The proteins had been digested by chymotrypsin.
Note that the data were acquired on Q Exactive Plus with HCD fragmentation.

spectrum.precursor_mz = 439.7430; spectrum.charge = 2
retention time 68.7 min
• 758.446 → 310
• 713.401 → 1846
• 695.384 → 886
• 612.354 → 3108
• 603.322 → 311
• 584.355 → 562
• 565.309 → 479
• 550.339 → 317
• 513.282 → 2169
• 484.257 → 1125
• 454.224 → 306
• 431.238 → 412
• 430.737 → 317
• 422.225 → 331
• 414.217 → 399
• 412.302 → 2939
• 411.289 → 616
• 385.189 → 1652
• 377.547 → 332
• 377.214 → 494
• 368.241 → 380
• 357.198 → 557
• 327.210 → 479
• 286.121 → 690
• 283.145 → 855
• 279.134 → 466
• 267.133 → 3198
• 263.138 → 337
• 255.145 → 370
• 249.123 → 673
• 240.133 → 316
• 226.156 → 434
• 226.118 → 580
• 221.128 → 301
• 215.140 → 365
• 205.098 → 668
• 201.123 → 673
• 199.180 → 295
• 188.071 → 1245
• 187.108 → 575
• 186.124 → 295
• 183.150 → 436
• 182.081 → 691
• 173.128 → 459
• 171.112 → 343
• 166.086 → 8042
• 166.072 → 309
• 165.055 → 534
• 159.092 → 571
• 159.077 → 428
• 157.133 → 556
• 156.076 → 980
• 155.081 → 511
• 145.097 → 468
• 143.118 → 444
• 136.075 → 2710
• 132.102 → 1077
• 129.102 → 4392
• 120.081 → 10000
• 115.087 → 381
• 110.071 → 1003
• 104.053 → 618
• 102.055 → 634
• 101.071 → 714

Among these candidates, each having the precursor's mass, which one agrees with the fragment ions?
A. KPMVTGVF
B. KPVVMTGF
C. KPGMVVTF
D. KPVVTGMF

C, which is KPGMVVTF.

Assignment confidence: 99%
Fragment ions: {"104.053": "immonium M", "120.081": "immonium F", "155.081": "int(PG)", "166.086": "y1", "173.128": "int(VT-CO)", "201.123": "int(VT)", "226.156": "b2", "249.123": "y2-H2O", "267.133": "y2", "286.121": "int(PGM)", "357.198": "b7++", "385.189": "int(PGMV)", "414.217": "b4", "430.737": "prec-H2O++", "484.257": "int(PGMVV)", "513.282": "b5", "584.355": "a6", "612.354": "b6", "695.384": "b7-H2O", "713.401": "b7"}